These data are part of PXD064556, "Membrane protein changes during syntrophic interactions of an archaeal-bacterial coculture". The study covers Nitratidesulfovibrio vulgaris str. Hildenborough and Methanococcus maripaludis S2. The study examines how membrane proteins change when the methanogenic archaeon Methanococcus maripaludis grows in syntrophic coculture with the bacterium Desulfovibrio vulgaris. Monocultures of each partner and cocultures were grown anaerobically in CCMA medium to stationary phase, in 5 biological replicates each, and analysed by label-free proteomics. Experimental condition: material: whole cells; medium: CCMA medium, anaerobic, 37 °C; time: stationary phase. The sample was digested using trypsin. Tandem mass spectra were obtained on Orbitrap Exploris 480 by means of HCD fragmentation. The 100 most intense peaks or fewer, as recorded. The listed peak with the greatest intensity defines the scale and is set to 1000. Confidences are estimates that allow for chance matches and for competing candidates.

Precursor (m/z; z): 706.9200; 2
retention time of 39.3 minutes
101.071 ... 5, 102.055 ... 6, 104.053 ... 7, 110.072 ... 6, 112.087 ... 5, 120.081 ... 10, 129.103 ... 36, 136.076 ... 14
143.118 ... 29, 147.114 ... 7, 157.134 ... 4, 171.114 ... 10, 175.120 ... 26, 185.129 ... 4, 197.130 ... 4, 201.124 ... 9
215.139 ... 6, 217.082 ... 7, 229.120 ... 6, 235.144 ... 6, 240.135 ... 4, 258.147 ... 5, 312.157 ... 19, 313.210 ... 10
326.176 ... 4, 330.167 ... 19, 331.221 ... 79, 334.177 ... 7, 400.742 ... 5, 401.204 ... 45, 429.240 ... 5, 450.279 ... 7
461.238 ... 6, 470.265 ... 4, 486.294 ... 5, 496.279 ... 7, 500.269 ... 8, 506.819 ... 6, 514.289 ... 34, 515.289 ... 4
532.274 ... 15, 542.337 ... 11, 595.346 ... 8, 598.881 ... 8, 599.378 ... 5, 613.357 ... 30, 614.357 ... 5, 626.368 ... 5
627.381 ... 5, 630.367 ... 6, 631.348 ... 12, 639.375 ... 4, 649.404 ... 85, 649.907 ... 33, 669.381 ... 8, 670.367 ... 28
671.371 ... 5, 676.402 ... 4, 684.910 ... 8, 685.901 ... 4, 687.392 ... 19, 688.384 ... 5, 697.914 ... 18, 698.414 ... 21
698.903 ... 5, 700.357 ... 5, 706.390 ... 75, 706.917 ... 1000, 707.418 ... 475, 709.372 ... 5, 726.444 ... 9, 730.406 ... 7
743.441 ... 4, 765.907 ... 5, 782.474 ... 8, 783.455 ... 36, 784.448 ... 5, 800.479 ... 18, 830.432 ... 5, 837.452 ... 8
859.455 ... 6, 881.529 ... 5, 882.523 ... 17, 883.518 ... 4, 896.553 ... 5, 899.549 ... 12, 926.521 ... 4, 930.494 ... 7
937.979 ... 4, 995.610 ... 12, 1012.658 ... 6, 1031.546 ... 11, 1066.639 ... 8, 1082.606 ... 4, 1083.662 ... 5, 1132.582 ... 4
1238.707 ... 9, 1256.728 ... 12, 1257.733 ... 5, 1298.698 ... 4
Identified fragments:
112.087	imm(R-NH3)
157.134	int(LA-CO)
175.120	y1
185.129	int(LA)
197.130	int(TL-H2O)
215.139	int(TL)
217.082	b2
312.157	b3-H2O
313.210	y2-H2O
330.167	b3
331.221	y2
400.742	y7++
401.204	b4
450.279	y8++
486.294	a5
496.279	b5-H2O
506.819	y9++
514.289	b5
515.289	b5 isotope
542.337	y10++
595.346	b6-H2O
598.881	y11++
599.378	y11++ isotope
613.357	b6
614.357	b6 isotope
630.367	y5
649.404	y12++
649.907	y12++ isotope
669.381	y6-H2O
670.367	y6-NH3
671.371	y6-NH3 isotope
687.392	y6
697.914	p-H2O++
698.414	p-NH3++
706.917	p++
707.418	p++ isotope
726.444	b7
782.474	y7-H2O
783.455	b8
800.479	y7
881.529	y8-H2O
882.523	y8-NH3
883.518	y8-NH3 isotope
896.553	b9
899.549	y8
995.610	y9-NH3
1066.639	y10-NH3
1082.606	b11
1083.662	y10
1238.707	b12
Possible sequences:
1. DTLALVLGIADRR, 0.99
Theoretical neutral mass: 1411.8147 Da
Error: +7.6 ppm
Cleavages seen: 11 of 12
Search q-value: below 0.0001
Species: Nitratidesulfovibrio vulgaris
Order not shown by the fragments: A10-D11
Probably co-isolated: AVYVKFEISQELEEKTAEVVANAEK, charge 4, m/z 706.88; its peaks: y1 147.114, b2 171.114, b3 334.177, y4 461.238, y5 532.274, y6 631.348, b7 837.452, y8 859.455, y9 930.494, y10 1031.546